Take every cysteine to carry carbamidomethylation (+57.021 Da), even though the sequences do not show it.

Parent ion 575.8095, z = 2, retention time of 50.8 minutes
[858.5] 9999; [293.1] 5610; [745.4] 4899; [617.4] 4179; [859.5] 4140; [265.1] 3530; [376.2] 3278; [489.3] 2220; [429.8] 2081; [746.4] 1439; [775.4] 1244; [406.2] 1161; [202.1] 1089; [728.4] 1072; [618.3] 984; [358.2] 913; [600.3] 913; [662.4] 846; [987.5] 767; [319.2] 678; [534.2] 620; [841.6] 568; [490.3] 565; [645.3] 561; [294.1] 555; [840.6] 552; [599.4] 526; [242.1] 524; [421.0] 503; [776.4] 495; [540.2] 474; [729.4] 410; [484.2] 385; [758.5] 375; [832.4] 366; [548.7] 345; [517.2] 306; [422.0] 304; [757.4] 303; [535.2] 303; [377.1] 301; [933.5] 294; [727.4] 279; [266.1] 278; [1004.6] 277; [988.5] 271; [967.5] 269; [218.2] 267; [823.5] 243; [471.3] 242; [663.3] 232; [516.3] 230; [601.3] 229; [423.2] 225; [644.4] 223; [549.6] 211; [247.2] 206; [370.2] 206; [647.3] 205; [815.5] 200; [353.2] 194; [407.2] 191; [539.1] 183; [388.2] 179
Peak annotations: y2 (218.2) | y3 (319.2) | y4 (376.2) | y5 (489.3) | y6 (617.4) | y7 (745.4) | y8 (858.5) | y8++ (429.8) | b2 (293.1) | b3 (406.2) | b4 (534.2) | b5 (662.4) | b6 (775.4) | b7 (832.4) | b8 (933.5) | b9 (1004.6) | y4-H2O (358.2) | y5-H2O (471.3) | y6-H2O (599.4) | y6-NH3 (600.3) | y7-H2O (727.4) | y7-NH3 (728.4) | b3-H2O (388.2) | b4-H2O (516.3) | b4-NH3 (517.2) | b5-H2O (644.4) | b5-NH3 (645.3) | b6-H2O (757.4) | a2 (265.1) | y4 M+1 (377.1) | b3 M+1 (407.2) | y5 M+1 (490.3) | y6-NH3 M+1 (601.3) | y6 M+1 (618.3) | b5 M+1 (663.3) | y7-NH3 M+1 (729.4) | y7 M+1 (746.4) | b6 M+1 (776.4) | y8 M+1 (859.5)
Potential peptides: {"YELQQIGTAK": 0.99}
Modified residues: none
Theoretical neutral mass: 1149.6030 Da
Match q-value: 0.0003
From protein: Translation initiation factor IF-2 (infB, Q5ZZV6)
Species: Mesomycoplasma hyopneumoniae
Neutral mass: 1149.604 Da
Order not shown by the fragments: Y1-E2

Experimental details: Organisms in this study: Mesomycoplasma hyopneumoniae 232 and Mycoplasma feriruminatoris. Experimental condition: strain: 232; material: cells; medium: Hayflick medium without glucose with 0.5% sodium pyruvate; time: 48 h growth. Peptides were produced with trypsin as the protease. For these measurements the instrument was LTQ Orbitrap Velos and fragmentation was done by CID. Low-resolution MS/MS; allow 0.5 m/z on fragment masses.